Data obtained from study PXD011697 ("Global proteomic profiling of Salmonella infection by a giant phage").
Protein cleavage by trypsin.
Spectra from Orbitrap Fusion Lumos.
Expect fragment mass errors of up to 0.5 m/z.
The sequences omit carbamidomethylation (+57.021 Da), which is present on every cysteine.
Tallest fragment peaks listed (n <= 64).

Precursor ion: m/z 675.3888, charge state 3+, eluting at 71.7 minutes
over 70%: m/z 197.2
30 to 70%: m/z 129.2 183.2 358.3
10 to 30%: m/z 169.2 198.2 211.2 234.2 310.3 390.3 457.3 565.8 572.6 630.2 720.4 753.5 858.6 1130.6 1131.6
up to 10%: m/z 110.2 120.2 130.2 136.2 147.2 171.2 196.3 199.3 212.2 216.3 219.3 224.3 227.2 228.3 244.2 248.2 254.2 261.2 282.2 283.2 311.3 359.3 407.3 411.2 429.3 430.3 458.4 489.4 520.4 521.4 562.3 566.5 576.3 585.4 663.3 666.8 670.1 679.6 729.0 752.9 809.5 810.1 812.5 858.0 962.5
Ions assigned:
mz,ion
147.2,y1
234.2,y2
390.3,y4
489.4,y5
576.3,y6
663.3,y7
720.4,y8
962.5,y10
1130.6,y12
565.8,y12++
630.2,y13++
679.6,y14++
752.9,y15++
858.0,y17++
572.6,y17+++
197.2,b2
310.3,b3
407.3,b4
520.4,b5
129.2,y1-H2O
216.3,y2-H2O
169.2,a2
282.2,a3
120.2,imm F
1131.6,y12 13C
Top hit: [Delta:H(2)C(2)]-LGLPLFVKPANQGSSVGVSK
Probability: 0.90
Other candidates: none found
Modified residues: an acetaldehyde adduct on the N-terminus
Theoretical neutral mass: 2023.1466 Da
Cleavages seen: 15 of 19
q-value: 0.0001
Residues the ladder does not order: L1-G2, P9-A10, N11-Q12, G17-V18